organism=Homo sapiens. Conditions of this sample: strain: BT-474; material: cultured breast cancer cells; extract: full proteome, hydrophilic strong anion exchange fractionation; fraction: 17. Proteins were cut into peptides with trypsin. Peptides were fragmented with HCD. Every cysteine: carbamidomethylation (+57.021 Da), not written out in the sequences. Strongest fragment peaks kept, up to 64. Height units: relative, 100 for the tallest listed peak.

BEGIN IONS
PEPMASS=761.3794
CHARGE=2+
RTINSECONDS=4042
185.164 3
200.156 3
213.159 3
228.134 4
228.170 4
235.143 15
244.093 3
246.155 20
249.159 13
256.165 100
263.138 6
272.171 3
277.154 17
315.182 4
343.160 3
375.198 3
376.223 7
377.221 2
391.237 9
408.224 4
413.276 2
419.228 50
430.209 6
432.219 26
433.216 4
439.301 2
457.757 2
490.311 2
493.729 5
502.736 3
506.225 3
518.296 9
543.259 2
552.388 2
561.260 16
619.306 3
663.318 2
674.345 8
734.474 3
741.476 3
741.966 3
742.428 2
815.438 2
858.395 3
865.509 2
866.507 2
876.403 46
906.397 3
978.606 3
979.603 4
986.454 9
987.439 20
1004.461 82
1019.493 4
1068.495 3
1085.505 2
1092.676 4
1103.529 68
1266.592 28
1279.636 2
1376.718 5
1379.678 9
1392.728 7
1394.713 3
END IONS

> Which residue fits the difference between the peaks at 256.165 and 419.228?
Gap: 163.063 | Match: tyrosine (Y) | Residue mass: 163.063

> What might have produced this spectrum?
[Carbamyl]-VLYVQDSLEGEAR, 99%

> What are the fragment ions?
  228.134 internal VQ
  228.170 a_2
  235.143 internal YV-CO
  244.093 internal QD
  246.155 y_2
  249.159 internal LY-CO
  256.165 b_2
  263.138 internal YV
  277.154 internal LY
  343.160 internal VQD
  375.198 y_3
  376.223 internal LYV
  391.237 a_3
  419.228 b_3
  432.219 y_4
  493.729 y_9-H2O²⁺
  502.736 y_9²⁺
  506.225 internal YVQD
  518.296 b_4
  561.260 y_5
  674.345 y_6
  858.395 y_8-H2O
  876.403 y_8
  986.454 y_9-H2O
  987.439 y_9-NH3
  1004.461 y_9
  1103.529 y_10
  1266.592 y_11
  1379.678 y_12

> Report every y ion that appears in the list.
y2, y3, y4, y5, y6, y8, y9, y10, y11 and y12.